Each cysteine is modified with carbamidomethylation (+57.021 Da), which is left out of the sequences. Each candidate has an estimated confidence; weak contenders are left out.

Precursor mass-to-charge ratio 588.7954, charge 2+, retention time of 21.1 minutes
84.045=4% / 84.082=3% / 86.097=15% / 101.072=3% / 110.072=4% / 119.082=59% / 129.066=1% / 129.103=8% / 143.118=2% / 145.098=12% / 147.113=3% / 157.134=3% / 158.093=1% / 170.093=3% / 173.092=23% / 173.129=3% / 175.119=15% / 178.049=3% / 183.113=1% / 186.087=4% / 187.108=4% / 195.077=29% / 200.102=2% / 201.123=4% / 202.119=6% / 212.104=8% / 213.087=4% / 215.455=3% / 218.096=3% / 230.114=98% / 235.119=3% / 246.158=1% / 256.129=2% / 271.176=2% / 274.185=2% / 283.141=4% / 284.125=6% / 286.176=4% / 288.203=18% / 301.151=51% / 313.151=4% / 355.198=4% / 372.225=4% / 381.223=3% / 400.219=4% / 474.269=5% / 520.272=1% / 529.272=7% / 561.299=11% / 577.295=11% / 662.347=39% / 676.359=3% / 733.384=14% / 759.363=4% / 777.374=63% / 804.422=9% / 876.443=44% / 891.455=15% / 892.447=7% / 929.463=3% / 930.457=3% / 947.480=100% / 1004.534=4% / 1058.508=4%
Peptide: TQAVDTSGEIR
Estimated probability: 99%
PTMs: none
Calculated monoisotopic mass: 1175.5782 Da
Mass error: -1.7 ppm
Matched intensity: 67%
Backbone bonds with an ion: 8 of 10
Protein match: Branched-chain amino acid ABC transporter, amino acid-binding protein (FRAAL3527, Q0RJZ0)
Precursor neutral mass: 1175.576 Da
Order not shown by the fragments: T1-Q2, G8-E9
Fragment matches: [(84.045, "immonium E-H2O"), (86.097, "immonium L/I"), (101.072, "immonium Q"), (158.093, "y1-NH3"), (175.119, "y1"), (200.102, "int(QA)"), (202.119, "a2"), (212.104, "b2-H2O"), (213.087, "b2-NH3"), (230.114, "b2"), (271.176, "y2-NH3"), (283.141, "b3-H2O"), (284.125, "b3-NH3"), (288.203, "y2"), (301.151, "b3"), (372.225, "a4"), (400.219, "b4"), (474.269, "y4"), (529.272, "y10-H2O++"), (561.299, "y5"), (662.347, "y6"), (759.363, "y7-H2O"), (777.374, "y7"), (876.443, "y8"), (929.463, "y9-H2O"), (930.457, "y9-NH3"), (947.480, "y9"), (1058.508, "y10-NH3")]

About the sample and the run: The sample was sourced from Frankia alni ACN14a. Sample details: strain: ACN14a. Proteins were cut into peptides with trypsin. Tandem mass spectra were obtained on Q Exactive.